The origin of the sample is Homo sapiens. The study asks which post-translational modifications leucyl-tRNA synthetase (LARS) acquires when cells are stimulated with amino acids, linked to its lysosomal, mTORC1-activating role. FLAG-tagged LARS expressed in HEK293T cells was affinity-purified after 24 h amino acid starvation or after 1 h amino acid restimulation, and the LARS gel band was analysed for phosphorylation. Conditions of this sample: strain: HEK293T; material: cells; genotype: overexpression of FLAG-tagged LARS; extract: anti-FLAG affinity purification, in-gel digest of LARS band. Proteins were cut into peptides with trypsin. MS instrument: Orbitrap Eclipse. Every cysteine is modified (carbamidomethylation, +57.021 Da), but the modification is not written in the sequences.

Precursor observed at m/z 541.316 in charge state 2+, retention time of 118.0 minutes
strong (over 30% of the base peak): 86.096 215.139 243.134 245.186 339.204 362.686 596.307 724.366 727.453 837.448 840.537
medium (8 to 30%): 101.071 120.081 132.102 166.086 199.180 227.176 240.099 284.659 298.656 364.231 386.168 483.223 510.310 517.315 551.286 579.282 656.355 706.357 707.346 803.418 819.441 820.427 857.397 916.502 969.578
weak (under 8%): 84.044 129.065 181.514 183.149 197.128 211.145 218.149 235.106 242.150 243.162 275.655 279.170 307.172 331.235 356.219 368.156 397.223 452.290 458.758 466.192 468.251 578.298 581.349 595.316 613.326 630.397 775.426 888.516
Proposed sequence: QQEPIQILL, probability 0.99
Molecular formula: C49H84N12O15 | Theoretical neutral mass: 1080.6179 Da | Share of listed intensity explained: 47% | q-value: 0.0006 | Protein's organism: Homo sapiens | Precursor neutral mass: 1080.617 Da | Termini: one end was not made by the enzyme
Peak identities:
- Imm-E-H2O, 84.044
- Imm-L/I, 86.096
- a1, 101.071
- y1, 132.102
- int. PI-CO, 183.149
- int. PI, 211.145
- y2-H2O, 227.176
- b2-NH3, 240.099
- int. IQ, 242.150
- y2, 245.186
- int. PIQ, 339.204
- b3-H2O, 368.156
- b3, 386.168
- int. PIQI, 452.290
- b4-NH3, 466.192
- b4, 483.223
- b5-H2O, 578.298
- b5-NH3, 579.282
- b5, 596.307
- b6-H2O, 706.357
- b6-NH3, 707.346
- b6, 724.366
- b7-H2O, 819.441
- b7-NH3, 820.427
- b7, 837.448